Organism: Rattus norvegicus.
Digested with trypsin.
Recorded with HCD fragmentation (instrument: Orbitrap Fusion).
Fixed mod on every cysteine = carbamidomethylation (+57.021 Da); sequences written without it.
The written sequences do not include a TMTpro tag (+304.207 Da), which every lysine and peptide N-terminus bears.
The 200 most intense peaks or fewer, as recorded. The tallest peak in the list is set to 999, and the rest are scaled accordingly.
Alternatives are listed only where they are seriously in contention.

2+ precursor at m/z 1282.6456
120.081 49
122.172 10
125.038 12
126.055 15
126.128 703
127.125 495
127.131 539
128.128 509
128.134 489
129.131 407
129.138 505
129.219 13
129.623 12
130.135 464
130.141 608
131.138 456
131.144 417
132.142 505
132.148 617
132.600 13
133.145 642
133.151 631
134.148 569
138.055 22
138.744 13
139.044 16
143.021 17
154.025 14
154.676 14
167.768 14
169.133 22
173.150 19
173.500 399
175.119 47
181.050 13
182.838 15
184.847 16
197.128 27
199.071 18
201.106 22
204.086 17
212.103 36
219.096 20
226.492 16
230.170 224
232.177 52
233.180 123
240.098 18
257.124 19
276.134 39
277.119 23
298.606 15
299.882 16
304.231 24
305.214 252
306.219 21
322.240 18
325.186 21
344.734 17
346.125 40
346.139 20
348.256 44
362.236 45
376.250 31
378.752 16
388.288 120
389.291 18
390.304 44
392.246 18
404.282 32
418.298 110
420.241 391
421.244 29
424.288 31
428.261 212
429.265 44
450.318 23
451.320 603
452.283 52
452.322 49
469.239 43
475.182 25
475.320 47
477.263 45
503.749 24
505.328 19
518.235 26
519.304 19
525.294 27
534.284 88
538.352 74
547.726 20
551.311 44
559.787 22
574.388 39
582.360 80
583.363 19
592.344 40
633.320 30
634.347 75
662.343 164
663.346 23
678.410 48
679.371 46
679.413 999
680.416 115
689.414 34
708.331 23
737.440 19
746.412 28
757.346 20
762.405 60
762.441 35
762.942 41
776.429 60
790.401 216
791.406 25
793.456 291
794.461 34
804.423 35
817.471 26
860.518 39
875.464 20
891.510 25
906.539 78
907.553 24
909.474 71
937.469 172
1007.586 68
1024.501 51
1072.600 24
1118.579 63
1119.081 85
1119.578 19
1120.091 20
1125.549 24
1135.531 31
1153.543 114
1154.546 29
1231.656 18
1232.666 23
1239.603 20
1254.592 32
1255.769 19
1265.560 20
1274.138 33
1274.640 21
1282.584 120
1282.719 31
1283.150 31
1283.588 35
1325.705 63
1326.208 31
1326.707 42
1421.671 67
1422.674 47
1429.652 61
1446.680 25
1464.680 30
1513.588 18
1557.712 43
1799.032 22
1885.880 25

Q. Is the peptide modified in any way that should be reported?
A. The answer is no.

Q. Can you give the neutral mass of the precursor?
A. First m/z − 1.00728, then × 2: 2563.277 Da.

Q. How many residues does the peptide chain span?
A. Length: 17 residues.

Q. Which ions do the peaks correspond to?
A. 120.081: imm. F | 126.128: reporter ion | 127.125: reporter ion | 127.131: reporter ion | 128.128: reporter ion | 128.134: reporter ion | 129.131: reporter ion | 129.138: reporter ion | 130.135: reporter ion | 130.141: reporter ion | 131.138: reporter ion | 131.144: reporter ion | 132.142: reporter ion | 132.148: reporter ion | 133.145: reporter ion | 133.151: reporter ion | 134.148: reporter ion | 212.103: int. NP | 257.124: int. QQ | 276.134: int. QF | 277.119: int. EF | 305.214: cleaved tag | 306.219: cleaved tag M+1 | 325.186: int. LNP | 346.125: int. SEE | 392.246: a1 | 420.241: b1 | 421.244: b1 M+1 | 451.320: y1 | 452.322: y1 M+1 | 477.263: b2 | 534.284: b3 | 582.360: y2 | 583.363: y2 M+1 | 634.347: a4 | 662.343: b4 | 663.346: b4 M+1 | 679.413: y3 | 680.416: y3 M+1 | 762.405: a5 | 776.429: y4-NH3 | 790.401: b5 | 791.406: b5 M+1 | 793.456: y4 | 794.461: y4 M+1 | 906.539: y5 | 909.474: a6 | 937.469: b6 | 1007.586: y6 | 1024.501: b7 | 1125.549: a8 | 1135.531: b8-H2O | 1153.543: b8 | 1154.546: b8 M+1 | 1265.560: b9-NH3 | 1274.138: precursor-NH3²⁺ | 1274.640: precursor-NH3²⁺ M+1 | 1429.652: b10 | 1557.712: b11 | 1885.880: b14

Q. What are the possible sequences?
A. DGGQQFSEEFQTLNPMK - 99%